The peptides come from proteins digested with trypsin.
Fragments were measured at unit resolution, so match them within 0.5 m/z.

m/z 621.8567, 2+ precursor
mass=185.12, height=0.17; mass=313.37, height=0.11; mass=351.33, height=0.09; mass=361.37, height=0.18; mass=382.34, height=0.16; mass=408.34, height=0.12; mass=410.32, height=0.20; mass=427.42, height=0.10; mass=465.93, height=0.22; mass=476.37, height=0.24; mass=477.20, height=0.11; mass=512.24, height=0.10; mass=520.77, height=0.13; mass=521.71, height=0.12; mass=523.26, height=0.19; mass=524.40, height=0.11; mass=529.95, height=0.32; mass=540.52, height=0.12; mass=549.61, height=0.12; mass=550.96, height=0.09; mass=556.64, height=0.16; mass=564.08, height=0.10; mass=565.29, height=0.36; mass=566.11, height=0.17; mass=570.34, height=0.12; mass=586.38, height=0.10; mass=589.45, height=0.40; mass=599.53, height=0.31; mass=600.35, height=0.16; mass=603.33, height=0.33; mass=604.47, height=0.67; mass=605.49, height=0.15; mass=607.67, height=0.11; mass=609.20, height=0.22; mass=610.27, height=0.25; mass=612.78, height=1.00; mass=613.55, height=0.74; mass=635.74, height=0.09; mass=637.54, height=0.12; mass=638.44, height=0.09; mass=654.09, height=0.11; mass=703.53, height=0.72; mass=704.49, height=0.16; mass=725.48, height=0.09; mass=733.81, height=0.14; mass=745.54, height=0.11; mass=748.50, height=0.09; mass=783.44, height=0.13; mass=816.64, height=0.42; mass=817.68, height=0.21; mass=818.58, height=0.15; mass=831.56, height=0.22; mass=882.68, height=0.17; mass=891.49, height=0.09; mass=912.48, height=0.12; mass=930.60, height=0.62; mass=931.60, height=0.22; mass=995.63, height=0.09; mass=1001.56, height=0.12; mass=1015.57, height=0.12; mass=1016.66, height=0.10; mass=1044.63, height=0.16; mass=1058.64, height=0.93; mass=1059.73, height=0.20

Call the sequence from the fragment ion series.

The precursor is at m/z 621.8567, its charge is 2+, and its neutral mass is 1241.699 Da.

The y ladder begins at 19.018 (water plus a proton) and is read from the C-terminus:
y? 361.37: +342.35 = a gap that fits R + W (order open)
y? 476.37: +115.00 = D
y? 589.45: +113.08 = L/I
y? 703.53: +114.08 = N
y? 816.64: +113.11 = L/I
y? 930.60: +113.96 = N
y? 1001.56: +70.96 = A
y? 1058.64: +57.08 = G
Mass difference, last y ion to MH+: 184.07 = a gap that fits A + L/I, or P + S (order open)

Stepping through the b ions from the N-terminus, beginning from a proton (1.007):
b2 185.12: +184.11 = a gap that fits A + L/I, or P + S (order open)
b? 313.37: +128.25 = a gap that fits K/Q, or A + G (order open)
b? 427.42: +114.05 = N
b? 540.52: +113.10 = L/I
b? 882.68: +342.16 = a gap that fits R + W (order open)
b? 995.63: +112.95 = L/I
Going from the last b ion to the whole peptide (MH+ minus water): 229.07 = a gap that fits D + N, or K/Q + T (order open)

So far the sequence reads [184.11 Da]GANLNLDL[229.07 Da], with masses in place of the unread parts. Each L may be isoleucine.

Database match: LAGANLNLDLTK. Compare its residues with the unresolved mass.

184.11: LA, 184.121 by calculation
229.07: TK, 229.143 by calculation
Calculated mass 1241.698 Da; observed 1241.699 Da.

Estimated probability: 99%
Ion assignments: b2 (185.12); b4 (313.37); y3 (361.37); b5-NH3 (410.32); b5 (427.42); y8++ (465.93); y4 (476.37); y10++ (529.95); b6 (540.52); y11++ (565.29); y5 (589.45); p-H2O++ (612.78); y6 (703.53); y6 isotope (704.49); y7 (816.64); y7 isotope (817.68); b9 (882.68); y8 (930.60); y8 isotope (931.60); b10 (995.63); y9 (1001.56); y10 (1058.64); y10 isotope (1059.73)